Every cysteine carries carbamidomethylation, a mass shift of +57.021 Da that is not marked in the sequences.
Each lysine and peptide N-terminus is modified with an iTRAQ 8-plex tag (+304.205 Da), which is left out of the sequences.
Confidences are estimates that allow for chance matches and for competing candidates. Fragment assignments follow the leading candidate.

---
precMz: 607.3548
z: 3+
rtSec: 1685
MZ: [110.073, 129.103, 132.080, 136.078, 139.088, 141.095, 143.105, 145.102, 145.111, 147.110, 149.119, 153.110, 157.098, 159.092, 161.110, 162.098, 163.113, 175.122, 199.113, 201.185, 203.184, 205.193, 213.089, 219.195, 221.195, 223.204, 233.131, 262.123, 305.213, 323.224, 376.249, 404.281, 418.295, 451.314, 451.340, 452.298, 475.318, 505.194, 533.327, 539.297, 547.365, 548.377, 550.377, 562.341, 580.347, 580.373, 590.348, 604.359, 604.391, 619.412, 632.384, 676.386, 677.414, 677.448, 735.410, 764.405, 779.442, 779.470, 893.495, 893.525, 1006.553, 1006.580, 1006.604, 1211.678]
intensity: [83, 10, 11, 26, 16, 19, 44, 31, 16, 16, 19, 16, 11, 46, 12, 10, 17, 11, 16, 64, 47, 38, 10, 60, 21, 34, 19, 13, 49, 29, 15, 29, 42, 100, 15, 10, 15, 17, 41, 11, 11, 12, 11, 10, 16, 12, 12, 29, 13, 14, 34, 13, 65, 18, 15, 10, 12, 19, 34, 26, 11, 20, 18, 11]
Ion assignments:
  451.314 y1 +K
  677.414 y3 +PE
  404.281 b1 +V
  533.327 b2 +E
  632.384 b3 +V
  779.470 b4 +F
  893.495 b5 +N
  1006.580 b6 +L
  562.341 y2-18
  604.391 a3
  110.073 H immonium
  305.213 tag ion
First choice: VEVFNLHPEK
Assignment confidence: near certain, 99%
Molecular formula: C70[13C]14H134N20[15N]2O22
Theoretical neutral mass: 1819.0453 Da
Bond coverage: 8 of 9
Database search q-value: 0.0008
Source protein: ADP-ribosyl cyclase/cyclic ADP-ribose hydrolase 1 (CD38, A0ABI7YHT3)
Residues: 232-241
Protein's organism: Felis catus
Observed mass: 1819.043 Da

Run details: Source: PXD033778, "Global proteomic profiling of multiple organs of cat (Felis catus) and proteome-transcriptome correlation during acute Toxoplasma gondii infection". The sample is from Felis catus. The peptides result from digestion with trypsin. The peptides were measured on TripleTOF 5600.